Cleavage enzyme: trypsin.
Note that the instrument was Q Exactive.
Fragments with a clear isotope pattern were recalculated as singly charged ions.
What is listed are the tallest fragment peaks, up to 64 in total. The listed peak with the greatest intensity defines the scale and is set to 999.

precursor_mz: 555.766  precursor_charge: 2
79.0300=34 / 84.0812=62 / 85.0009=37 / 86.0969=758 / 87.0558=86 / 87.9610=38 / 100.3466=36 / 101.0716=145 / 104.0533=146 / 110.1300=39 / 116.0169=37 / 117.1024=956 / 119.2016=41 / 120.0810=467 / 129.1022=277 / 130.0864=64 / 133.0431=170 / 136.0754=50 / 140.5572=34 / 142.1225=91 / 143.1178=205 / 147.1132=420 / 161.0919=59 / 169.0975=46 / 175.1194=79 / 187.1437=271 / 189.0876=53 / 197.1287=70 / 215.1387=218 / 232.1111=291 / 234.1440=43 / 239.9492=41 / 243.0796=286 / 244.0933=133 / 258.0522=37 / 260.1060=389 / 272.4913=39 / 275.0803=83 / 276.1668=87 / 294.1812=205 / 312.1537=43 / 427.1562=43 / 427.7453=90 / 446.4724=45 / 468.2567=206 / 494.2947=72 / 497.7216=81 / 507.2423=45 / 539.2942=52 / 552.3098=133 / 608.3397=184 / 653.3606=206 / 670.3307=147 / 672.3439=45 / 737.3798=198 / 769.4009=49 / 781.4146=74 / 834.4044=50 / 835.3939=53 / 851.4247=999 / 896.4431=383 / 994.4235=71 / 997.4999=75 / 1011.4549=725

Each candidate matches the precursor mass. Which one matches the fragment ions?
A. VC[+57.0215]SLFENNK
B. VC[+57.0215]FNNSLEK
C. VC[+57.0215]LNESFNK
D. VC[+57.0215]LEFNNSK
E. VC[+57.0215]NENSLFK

VC[+57.0215]NENSLFK, option E.

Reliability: 99%
Fragment matches: y7 at 851.4247, imm. L/I at 86.0969, y8 at 1011.4549, imm. F at 120.0810, y1 at 147.1132, b2 at 260.1060, a2 at 232.1111, y1-H2O at 129.1022, y2 at 294.1812, y6 at 737.3798, y5 at 608.3397, imm. C(cam) at 133.0431, NE internal at 244.0933, imm. N at 87.0558, C[+57.0215]N internal at 275.0803, y8-NH3 2+ at 497.7216, y4 at 494.2947, y8-NH3 at 994.4235, y1-NH3 at 130.0864, imm. K-NH3 at 84.0812, y7-NH3 at 834.4044